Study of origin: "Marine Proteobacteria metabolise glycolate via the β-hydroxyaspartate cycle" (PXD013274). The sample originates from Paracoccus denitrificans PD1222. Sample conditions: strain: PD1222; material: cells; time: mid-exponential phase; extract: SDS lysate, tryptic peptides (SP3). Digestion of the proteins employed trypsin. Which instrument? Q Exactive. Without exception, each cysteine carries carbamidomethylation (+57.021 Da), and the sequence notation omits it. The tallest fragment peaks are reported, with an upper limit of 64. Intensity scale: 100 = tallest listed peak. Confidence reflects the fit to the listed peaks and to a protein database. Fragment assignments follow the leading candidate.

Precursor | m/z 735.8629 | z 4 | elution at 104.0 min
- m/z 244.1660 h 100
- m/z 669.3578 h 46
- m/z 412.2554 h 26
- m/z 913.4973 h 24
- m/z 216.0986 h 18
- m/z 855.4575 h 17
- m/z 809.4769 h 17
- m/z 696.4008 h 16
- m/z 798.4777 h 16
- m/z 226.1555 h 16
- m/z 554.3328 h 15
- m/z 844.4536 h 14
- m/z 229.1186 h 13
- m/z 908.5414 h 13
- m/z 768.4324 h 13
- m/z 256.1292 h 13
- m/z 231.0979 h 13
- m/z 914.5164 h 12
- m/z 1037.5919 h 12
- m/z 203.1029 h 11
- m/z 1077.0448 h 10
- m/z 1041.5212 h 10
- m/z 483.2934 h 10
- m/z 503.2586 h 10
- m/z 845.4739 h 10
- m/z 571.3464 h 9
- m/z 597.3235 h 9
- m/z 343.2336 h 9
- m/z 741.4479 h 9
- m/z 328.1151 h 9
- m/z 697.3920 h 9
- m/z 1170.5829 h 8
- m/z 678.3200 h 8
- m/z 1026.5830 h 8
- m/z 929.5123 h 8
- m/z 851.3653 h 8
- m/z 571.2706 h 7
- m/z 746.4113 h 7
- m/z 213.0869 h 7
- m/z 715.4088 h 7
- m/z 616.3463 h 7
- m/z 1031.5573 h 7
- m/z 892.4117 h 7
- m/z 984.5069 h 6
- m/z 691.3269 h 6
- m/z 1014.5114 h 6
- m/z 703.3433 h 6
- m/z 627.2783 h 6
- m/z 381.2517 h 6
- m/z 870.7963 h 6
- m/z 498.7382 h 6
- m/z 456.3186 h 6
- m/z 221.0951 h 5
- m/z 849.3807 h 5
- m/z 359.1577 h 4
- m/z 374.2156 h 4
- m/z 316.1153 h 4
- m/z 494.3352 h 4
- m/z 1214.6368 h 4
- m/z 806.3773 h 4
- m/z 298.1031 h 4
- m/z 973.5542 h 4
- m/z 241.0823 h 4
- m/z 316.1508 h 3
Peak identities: 244.1660 (y2), 343.2336 (y3), 456.3186 (y4), 571.3464 (y5), 741.4479 (y7), 798.4777 (y8), 913.4973 (y9), 1026.5830 (y10), 1214.6368 (y12), 1077.0448 (y20²⁺), 892.4117 (b16²⁺), 226.1555 (y2-H2O), 256.1292 (b3-H2O), 359.1577 (int(TEQ))
Candidate peptides:
1. ATTEQAWPVHASHFYGMLDGGLDLVPK (highly likely)
PTMs: none | Elemental formula: C134H198N34O39S | Calculated mass: 2939.4276 Da | Bond coverage: 11 of 26 | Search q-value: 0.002 | Precursor neutral mass: 2939.422 Da | Residues the ladder does not order: A1-W7, P8-Y15, G21-L22, P26-K27